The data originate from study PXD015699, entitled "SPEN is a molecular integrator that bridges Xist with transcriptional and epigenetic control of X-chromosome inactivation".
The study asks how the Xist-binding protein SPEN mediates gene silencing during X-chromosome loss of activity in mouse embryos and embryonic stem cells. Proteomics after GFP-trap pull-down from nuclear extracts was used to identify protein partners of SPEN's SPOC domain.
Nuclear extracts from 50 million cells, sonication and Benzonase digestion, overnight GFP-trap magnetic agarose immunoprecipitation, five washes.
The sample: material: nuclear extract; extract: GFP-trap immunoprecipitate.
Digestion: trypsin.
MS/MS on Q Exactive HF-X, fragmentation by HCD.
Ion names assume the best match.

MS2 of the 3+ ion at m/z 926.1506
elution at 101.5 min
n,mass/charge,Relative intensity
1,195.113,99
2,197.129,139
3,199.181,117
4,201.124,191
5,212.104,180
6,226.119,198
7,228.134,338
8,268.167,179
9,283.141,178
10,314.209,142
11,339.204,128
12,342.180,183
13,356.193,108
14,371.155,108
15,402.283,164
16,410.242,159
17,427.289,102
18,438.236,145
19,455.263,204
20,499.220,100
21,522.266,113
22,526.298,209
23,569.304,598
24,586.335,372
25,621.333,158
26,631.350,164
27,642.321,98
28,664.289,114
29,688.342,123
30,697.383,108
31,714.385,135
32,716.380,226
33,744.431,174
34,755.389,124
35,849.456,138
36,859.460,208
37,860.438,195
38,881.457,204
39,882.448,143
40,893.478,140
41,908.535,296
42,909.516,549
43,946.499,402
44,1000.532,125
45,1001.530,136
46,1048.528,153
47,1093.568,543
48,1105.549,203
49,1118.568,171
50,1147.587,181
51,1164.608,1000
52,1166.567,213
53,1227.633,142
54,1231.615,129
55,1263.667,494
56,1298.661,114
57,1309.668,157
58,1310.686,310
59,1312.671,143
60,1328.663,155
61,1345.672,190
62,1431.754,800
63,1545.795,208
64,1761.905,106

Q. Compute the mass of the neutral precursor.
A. The value is 2775.430 Da, the product of (m/z − 1.00728) and 3.

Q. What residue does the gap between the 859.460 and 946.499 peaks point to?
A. Measured gap 87.039 versus residue mass 87.032: a match to serine (S).

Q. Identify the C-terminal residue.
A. It is arginine (R).

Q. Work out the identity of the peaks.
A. int. NP (212.104); int. LN (228.134); int. PAV (268.167); int. NPA (283.141); int. PAVA (339.204); int. GVNA (342.180); y3 (402.283); b5-NH3 (438.236); b5 (455.263); y5 (631.350); y13^2 (716.380); y6 (744.431); y7 (859.460); y16^2 (881.457); y8 (946.499); y9 (1093.568); y10-NH3 (1147.587); y10 (1164.608); b11 (1231.615); y11 (1263.667); b12-NH3 (1328.663); b12 (1345.672); y13 (1431.754); y14 (1545.795); y16 (1761.905)

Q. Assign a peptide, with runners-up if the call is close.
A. IGVNALNFWCLNPAVAFSDINDKVR (near certain)

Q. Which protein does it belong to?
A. Fanconi anemia group J protein homolog (Brip1, Q5SXJ3), residues 587 to 611.